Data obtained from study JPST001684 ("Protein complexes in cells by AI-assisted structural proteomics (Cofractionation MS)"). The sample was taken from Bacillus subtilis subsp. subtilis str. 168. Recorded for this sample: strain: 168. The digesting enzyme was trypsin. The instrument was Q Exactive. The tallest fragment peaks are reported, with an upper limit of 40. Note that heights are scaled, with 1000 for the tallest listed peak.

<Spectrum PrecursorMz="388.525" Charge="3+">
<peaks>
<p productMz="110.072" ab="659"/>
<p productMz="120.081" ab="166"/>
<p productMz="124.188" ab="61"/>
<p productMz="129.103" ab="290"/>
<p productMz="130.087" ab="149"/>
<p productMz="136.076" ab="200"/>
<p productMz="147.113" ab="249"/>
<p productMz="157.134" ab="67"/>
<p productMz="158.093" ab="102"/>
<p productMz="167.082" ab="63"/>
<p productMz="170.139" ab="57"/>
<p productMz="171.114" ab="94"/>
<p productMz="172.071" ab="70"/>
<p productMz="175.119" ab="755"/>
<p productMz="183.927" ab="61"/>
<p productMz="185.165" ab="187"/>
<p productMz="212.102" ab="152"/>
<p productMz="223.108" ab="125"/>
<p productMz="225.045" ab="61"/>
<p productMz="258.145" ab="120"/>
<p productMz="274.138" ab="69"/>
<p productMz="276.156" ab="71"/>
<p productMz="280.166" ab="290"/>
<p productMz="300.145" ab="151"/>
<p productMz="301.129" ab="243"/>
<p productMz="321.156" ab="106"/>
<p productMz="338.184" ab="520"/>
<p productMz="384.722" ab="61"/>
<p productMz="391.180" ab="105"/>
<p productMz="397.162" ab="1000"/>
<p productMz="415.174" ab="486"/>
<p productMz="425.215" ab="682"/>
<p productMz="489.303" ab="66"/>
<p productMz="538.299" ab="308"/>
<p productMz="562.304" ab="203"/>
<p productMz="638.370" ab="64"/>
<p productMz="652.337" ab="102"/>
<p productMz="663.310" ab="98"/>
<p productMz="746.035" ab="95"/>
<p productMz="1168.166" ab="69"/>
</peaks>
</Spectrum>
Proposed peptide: HYNPNLSYR [secure, 99%]
Chemical formula: C52H74N16O15; Calculated monoisotopic mass: 1162.5520 Da; Bond coverage: 7 of 8; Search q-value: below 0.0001; Organism: Bacillus subtilis; Precursor neutral mass: 1162.553 Da
Fragment annotation:
397.162 → b3-H2O
175.119 → y1
425.215 → y3
110.072 → imm. H
338.184 → y2
415.174 → b3
538.299 → y4
301.129 → b2
136.076 → imm. Y
212.102 → int. NP
321.156 → y2-NH3
158.093 → y1-NH3
652.337 → y5